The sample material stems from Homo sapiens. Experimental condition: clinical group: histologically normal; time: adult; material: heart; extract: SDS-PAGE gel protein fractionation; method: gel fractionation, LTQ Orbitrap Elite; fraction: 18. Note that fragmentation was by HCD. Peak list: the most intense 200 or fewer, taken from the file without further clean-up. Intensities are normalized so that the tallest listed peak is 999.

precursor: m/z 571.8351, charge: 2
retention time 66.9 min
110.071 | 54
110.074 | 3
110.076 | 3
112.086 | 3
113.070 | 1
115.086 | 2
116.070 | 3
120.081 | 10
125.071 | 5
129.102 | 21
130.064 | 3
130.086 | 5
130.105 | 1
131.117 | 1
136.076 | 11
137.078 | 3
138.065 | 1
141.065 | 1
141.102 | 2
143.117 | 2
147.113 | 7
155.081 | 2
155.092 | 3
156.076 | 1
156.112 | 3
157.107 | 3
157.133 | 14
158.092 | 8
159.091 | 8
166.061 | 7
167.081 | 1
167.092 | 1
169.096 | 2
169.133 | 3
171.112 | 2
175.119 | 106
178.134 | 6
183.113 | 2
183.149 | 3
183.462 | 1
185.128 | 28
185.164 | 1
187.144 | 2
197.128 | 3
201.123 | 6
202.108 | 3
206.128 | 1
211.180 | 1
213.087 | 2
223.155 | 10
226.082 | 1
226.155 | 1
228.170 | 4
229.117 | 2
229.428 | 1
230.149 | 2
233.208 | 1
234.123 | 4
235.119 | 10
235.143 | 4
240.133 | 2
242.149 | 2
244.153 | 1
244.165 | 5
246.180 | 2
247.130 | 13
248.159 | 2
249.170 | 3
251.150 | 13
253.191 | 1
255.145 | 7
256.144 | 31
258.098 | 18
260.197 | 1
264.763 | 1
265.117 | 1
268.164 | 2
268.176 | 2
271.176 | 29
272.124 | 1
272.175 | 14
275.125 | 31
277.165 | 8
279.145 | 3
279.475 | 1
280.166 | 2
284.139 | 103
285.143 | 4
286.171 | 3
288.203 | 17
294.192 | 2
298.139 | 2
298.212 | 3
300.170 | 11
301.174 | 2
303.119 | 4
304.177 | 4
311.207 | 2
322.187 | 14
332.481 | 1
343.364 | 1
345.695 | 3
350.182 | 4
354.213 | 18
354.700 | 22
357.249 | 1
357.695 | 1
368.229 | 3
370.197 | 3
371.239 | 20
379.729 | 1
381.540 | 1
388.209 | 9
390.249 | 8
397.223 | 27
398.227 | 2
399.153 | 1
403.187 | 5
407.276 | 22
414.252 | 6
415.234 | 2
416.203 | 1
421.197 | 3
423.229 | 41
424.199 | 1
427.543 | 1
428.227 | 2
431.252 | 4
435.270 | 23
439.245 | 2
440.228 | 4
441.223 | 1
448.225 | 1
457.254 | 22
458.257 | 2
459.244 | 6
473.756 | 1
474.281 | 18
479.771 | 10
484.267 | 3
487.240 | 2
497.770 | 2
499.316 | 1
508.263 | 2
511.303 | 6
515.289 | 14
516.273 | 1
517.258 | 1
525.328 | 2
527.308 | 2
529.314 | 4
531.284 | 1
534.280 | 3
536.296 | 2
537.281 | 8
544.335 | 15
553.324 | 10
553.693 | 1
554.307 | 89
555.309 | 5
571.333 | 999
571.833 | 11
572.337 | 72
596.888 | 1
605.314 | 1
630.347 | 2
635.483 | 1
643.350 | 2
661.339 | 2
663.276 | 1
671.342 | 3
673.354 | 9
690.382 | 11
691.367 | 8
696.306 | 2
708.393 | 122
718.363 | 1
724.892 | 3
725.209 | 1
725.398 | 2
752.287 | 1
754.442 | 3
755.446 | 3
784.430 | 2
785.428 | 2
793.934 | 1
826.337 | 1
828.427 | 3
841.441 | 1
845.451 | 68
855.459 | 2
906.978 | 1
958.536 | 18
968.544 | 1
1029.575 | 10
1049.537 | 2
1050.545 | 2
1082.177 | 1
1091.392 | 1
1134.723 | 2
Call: IAIHHPWIR
Chance of being right: 0.99
Monoisotopic mass: 1141.6509 Da; Precursor mass error: +4.2 ppm; Matched intensity: 42%; Bond coverage: 8 of 8; Protein's organism: Homo sapiens
Identified fragments:
- y5, 708.393
- y1, 175.119
- internal-PW, 284.139
- y4-NH3, 554.307
- y6, 845.451
- imm(H), 110.071
- y6^2+, 423.229
- internal-HH, 275.125
- internal-PW-CO, 256.144
- y2-NH3, 271.176
- b2, 185.128
- internal-PWI, 397.223
- b4, 435.270
- y5^2+, 354.700
- a4, 407.276
- y3-NH3, 457.254
- y7, 958.536
- y3, 474.281
- y2, 288.203
- y8^2+, 515.289
- internal-AIH, 322.187
- a2, 157.133
- internal-WI-CO, 272.175
- internal-HH-CO, 247.130
- internal-IH, 251.150
- internal-WI, 300.170
- precursor^2+, 571.833
- y7^2+, 479.771
- y4-H2O, 553.324
- internal-HP, 235.119
- y8, 1029.575
- internal-IH-CO, 223.155
- internal-IHH, 388.209
- imm(W), 159.091
- y5-NH3, 691.367
- y1-NH3, 158.092
- internal-AIHH, 459.244
- y4-NH3 M+1, 555.309
- internal-PW M+1, 285.143
- y4^2+, 286.171
- imm(R-NH3), 112.086
- b3, 298.212
- internal-HPW, 421.197
- internal-HPWI, 534.280
- y6-NH3, 828.427
- y1-H2O, 157.107
- b7, 855.459
- y3-NH3 M+1, 458.257
- internal-PWI M+1, 398.227
- internal-WI M+1, 301.174
- b8, 968.544